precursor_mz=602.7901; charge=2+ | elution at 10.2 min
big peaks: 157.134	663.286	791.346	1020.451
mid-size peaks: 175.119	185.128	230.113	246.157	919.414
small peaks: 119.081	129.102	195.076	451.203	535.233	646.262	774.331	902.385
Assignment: AITQQQC(+57.02)EAR
Confidence in the match: 99%
Could also be: none close
Molecular formula: C47H81N17O18S
Calculated mass: 1203.5666 Da
Bond coverage: 7 of 9
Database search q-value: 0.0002
Precursor neutral mass: 1203.566 Da
Stretches of unproven order: A1-I2, C7-E8
Ions assigned: a_2 (157.134); y_1 (175.119); b_2 (185.128); internal TQ (230.113); y_2 (246.157); y_7-H2O^2 (451.203); y_4 (535.233); y_5-NH3 (646.262); y_5 (663.286); y_6 (791.346); y_7-NH3 (902.385); y_7 (919.414); y_8 (1020.451)

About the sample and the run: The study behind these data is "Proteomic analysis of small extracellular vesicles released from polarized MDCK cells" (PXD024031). The sample is from Canis lupus familiaris. Proteolysis was carried out with trypsin. The data come from Q Exactive.